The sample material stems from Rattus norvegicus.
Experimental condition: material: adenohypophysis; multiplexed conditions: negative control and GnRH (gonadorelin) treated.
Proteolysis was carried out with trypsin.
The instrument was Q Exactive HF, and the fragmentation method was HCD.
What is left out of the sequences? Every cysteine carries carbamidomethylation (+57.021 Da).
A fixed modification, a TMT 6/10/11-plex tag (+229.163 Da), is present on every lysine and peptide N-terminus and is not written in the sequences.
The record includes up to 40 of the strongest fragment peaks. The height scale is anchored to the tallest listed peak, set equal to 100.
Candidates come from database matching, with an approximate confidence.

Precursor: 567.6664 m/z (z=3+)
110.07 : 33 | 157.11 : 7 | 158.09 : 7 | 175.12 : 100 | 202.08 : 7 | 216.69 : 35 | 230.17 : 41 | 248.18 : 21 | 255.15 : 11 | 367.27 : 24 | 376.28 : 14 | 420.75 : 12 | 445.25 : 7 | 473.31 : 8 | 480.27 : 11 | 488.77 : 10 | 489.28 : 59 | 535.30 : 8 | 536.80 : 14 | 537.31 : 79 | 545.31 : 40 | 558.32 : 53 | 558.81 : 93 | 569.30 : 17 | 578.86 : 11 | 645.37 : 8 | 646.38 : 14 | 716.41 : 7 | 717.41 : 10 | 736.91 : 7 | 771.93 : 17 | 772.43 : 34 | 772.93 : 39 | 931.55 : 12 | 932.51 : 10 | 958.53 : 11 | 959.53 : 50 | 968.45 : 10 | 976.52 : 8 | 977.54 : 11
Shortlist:
* EGEPNPDKK (prob. 90%)
PTMs: only the fixed ones
Formula: C66[13C]12H128N15[15N]3O23
Monoisotopic mass: 1699.9713 Da
Intensity explained: 11%
Cleavages seen: 4 of 8
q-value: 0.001
Order not shown by the fragments: E1-E3, P4-N5, P6-D7
Interpreted peaks:
230.17	intact tag
367.27	y2²⁺
376.28	y1
473.31	y4²⁺
578.86	y6²⁺
968.45	b7